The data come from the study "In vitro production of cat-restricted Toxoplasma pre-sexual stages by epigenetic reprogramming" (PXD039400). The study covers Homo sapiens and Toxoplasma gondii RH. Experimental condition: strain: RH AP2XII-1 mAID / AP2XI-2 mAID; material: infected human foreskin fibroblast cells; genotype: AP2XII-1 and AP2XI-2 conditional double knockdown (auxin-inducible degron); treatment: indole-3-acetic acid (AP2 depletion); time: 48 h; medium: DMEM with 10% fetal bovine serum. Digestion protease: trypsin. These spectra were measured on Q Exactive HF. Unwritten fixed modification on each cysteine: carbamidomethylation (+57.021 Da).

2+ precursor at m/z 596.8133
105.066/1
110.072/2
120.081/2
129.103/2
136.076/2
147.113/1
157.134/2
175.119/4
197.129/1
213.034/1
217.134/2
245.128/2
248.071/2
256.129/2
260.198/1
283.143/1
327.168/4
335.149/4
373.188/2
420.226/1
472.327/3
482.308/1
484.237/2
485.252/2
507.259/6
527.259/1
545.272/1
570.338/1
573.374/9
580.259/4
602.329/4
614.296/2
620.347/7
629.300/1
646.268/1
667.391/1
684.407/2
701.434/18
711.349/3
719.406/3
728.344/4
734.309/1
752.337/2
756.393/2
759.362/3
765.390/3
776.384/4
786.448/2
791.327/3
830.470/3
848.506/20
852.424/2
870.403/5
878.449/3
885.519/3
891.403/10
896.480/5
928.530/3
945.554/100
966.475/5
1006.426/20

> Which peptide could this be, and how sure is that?
SCPFQTALIR - 99%

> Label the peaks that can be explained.
m/z 175.119: y1+
m/z 472.327: y4+
m/z 573.374: y5+
m/z 701.434: y6+
m/z 848.506: y7+
m/z 945.554: y8+
m/z 248.071: b2+
m/z 684.407: y6-NH3+
m/z 928.530: y8-NH3+
m/z 217.134: internal PF-CO
m/z 245.128: internal PF
m/z 373.188: internal PFQ
m/z 545.272: internal PFQTA
m/z 120.081: immonium F

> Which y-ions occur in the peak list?
y1, y4, y5, y6, y7 and y8.